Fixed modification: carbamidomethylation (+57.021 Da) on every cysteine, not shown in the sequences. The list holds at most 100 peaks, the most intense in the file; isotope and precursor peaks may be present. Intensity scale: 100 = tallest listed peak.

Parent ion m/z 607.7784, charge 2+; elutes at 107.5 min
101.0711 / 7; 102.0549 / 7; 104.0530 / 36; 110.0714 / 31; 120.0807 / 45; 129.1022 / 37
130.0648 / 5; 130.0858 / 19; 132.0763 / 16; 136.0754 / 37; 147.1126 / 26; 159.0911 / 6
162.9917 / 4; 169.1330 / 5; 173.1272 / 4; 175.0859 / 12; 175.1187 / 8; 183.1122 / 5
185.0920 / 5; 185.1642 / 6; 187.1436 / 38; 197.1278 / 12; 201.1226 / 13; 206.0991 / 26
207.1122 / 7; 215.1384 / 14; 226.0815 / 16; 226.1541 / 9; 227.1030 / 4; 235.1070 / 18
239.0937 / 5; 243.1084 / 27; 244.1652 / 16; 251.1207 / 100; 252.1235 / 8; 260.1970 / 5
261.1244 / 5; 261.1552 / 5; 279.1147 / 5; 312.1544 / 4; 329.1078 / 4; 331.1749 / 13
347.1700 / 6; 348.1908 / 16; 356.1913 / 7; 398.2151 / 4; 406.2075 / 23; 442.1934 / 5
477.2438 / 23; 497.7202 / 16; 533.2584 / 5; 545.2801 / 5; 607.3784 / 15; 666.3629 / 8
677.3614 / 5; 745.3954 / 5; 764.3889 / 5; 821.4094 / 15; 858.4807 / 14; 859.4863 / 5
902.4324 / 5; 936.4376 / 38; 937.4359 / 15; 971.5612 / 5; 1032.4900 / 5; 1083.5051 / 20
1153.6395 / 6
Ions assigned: 147.1126 [y1+ +K], 406.2075 [y3+ +GW(+15.99)], 477.2438 [y4+ +A], 677.3614 [y6+ +SI], 764.3889 [y7+ +S], 821.4094 [y8+ +G], 936.4376 [y9+ +D], 1083.5051 [y10+ +F], 279.1147 [b2+ +MF], 129.1022 [y1-H2O+], 130.0858 [y1-NH3+], 331.1749 [y2-H2O+], 251.1207 [a2+], 173.1272 [SI-CO internal], 183.1122 [SI-H2O internal], 201.1226 [SI internal], 104.0530 [Imm-M], 120.0807 [Imm-F], 159.0911 [Imm-W], 252.1235 [a2+ 13C], 937.4359 [y9+ 13C]
Assignment: MFDGSSIAGW(+15.99)K [leaning]

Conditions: The proteins had been digested by trypsin.